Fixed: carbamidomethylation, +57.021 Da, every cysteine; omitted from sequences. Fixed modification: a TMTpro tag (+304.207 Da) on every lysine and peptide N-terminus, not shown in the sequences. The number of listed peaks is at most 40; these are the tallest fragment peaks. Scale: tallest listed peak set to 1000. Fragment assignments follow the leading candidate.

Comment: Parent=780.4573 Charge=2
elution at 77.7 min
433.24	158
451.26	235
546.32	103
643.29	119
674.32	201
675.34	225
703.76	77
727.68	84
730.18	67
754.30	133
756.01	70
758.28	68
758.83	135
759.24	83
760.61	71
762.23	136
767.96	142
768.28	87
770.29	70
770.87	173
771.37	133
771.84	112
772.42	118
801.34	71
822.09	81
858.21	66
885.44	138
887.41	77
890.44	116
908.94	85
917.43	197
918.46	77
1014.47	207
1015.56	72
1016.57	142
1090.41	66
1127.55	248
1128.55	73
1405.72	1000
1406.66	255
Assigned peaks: y5 at 643.29; y6 +E at 772.42; y7 +L at 885.44; y8 +E at 1014.47; y9 +L at 1127.55; b1 +Q at 433.24; b2 +L at 546.32; b3 +E at 675.34; b5 +LE at 917.43; b6 +V at 1016.57; y6-H2O at 754.30; b4-H2O at 770.29; a4 at 760.61; b5 M+1 at 918.46; y8 M+1 at 1015.56; y9 M+1 at 1128.55
Likeliest peptide: QLELEVQQLR
Certainty: 0.99
Mods: only the fixed ones
Chemical formula: C62[13C]7H119N17[15N]2O21
Monoisotopic mass: 1558.9003 Da
Precursor mass error: -0.2 ppm
Matched intensity: 37%
Order not shown by the fragments: Q7-R10

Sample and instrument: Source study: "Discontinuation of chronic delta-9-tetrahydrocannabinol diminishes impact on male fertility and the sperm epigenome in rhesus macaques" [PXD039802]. Sample origin: Macaca mulatta. Sample conditions: run type: fraction series; material: seminal fluid; mixed conditions: pre-THC, moderate THC, heavy THC and post-discontinuation samples plus pooled reference. Digested with trypsin. The mass spectrometer used for acquisition was Orbitrap Fusion. Fragment tolerance: 0.5 m/z.